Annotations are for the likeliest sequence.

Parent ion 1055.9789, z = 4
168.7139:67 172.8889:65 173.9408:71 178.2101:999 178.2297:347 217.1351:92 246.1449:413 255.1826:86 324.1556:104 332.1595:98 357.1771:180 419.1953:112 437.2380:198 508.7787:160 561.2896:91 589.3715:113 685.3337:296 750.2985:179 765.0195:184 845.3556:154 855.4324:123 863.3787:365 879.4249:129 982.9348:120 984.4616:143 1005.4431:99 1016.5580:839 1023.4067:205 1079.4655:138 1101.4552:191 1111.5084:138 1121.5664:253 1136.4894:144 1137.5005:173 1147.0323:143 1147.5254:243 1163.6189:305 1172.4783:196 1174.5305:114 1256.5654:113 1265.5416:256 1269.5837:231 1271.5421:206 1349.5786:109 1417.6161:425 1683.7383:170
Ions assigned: y14 (1417.62); y2 (246.14); b8 (863.38); PDVMK[GG] internal (685.33); b11 (1265.54); y23++ (1269.58); b9 (1023.41); PPEL internal (437.24); b7 (750.30); b10 isotope (1137.50); b15 (1683.74); b8-H2O (845.36); b10 (1136.49); PFSS internal (419.20); PPE internal (324.16); PFS internal (332.16)
Best candidate: ADDTFEALC[Carbamidomethyl]IEPFSSPPELPDVMK[GG]PQDSGSSANEQAVQ (60%)
Precursor neutral mass: 4219.886 Da

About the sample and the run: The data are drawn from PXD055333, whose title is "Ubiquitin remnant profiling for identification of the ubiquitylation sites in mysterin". This one is from Homo sapiens. Protease for the digest: trypsin. The instrument in this experiment was Orbitrap Fusion Lumos; ions were fragmented by HCD.